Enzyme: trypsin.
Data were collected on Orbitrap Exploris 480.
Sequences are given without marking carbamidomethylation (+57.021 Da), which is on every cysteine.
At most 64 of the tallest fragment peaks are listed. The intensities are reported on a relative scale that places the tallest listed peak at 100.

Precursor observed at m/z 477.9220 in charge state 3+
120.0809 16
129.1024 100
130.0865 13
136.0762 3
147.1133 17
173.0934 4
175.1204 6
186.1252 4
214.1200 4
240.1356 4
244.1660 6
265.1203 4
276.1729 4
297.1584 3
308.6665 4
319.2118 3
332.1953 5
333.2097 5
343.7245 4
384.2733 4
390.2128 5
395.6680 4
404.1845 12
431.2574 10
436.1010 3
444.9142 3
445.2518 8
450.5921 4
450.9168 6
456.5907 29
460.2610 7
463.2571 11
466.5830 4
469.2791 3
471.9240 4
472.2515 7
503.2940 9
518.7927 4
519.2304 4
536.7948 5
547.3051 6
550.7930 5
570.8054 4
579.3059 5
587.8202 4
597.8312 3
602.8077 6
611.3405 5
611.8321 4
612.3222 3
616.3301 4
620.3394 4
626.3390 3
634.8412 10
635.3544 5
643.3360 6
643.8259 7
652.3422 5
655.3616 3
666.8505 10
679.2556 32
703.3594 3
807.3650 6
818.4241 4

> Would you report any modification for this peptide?
Yes, this peptide has oxidation on M6.

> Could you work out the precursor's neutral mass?
1430.744 Da [(m/z − 1.00728) × 3].

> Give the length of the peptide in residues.
Residues: 12.

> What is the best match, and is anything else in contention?
VKRPTM[Oxidation]SHFGQK, firm

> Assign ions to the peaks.
| m/z | ion |
|---|---|
| 120.08 | imm. F |
| 129.10 | y1-H2O |
| 130.09 | y1-NH3 |
| 147.11 | y1 |
| 240.14 | y4++ |
| 308.67 | y5++ |
| 332.20 | y3 |
| 384.27 | b3 |
| 456.59 | precursor-CH4SO+++ |
| 471.92 | precursor-H2O+++ |
| 472.25 | precursor-NH3+++ |
| 550.79 | b9++ |
| 570.81 | y10-CH4SO++ |
| 579.31 | b10++ |
| 602.81 | y10++ |
| 616.33 | y5 |
| 643.34 | b11++ |
| 666.85 | y11++ |
| 703.36 | y6 |